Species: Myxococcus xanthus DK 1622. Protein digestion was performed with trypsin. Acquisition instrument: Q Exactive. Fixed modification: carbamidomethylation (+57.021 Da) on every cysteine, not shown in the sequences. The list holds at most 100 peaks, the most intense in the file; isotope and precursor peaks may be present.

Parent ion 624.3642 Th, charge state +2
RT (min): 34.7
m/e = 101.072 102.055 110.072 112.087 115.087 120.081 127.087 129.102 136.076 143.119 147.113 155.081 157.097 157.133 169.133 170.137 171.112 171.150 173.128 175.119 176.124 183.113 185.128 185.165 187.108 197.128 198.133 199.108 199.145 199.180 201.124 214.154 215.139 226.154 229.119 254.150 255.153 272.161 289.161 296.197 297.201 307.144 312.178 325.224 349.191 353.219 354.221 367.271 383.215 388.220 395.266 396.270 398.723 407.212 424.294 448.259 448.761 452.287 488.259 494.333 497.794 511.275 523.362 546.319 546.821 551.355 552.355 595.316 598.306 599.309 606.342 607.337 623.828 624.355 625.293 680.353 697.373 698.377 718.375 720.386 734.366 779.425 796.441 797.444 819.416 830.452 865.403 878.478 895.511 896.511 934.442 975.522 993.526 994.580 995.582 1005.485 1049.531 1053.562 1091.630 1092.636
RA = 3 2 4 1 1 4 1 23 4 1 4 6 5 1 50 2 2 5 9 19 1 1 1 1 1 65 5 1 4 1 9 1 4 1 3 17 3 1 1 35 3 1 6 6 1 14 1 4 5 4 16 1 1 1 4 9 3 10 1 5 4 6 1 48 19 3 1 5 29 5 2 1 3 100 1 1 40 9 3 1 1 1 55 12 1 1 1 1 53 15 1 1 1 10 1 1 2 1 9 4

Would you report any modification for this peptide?
None to report.

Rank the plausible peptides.
GVPVVVVSQAHR
P(correct): 0.99

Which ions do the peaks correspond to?
175.12 = y1, 312.18 = y2, 383.22 = y3, 511.28 = y4, 598.31 = y5, 697.37 = y6, 349.19 = y6++, 796.44 = y7, 398.72 = y7++, 895.51 = y8, 448.26 = y8++, 994.58 = y9, 497.79 = y9++, 1091.63 = y10, 546.32 = y10++, 157.10 = b2, 254.15 = b3, 353.22 = b4, 452.29 = b5, 551.36 = b6, 680.35 = y6-NH3, 878.48 = y8-NH3, 129.10 = a2, 226.15 = a3, 325.22 = a4, 424.29 = a5, 523.36 = a6, 169.13 = int(VP-CO), 171.15 = int(VV-CO), 187.11 = int(VS), 197.13 = int(VP), 199.15 = int(VV), 296.20 = int(VPV), 395.27 = int(VPVV), 494.33 = int(PVVVV), 101.07 = Imm-Q, 110.07 = Imm-H, 112.09 = Imm-R-NH3, 170.14 = int(VP-CO) 13C, 176.12 = y1 13C, 198.13 = int(VP) 13C, 255.15 = b3 13C, 297.20 = int(VPV) 13C, 354.22 = b4 13C, 396.27 = int(VPVV) 13C, 448.76 = y8++ 13C, 546.82 = y10++ 13C, 552.36 = b6 13C, 599.31 = y5 13C, 698.38 = y6 13C, 797.44 = y7 13C, 896.51 = y8 13C, 995.58 = y9 13C, 1092.64 = y10 13C
Another precursor seems to contribute: TVAIMANDSTVK/2 at m/z 625.33, with 147.11 = y1, 201.12 = b2, 272.16 = b3, 734.37 = y7, 865.40 = y8, 1049.53 = y10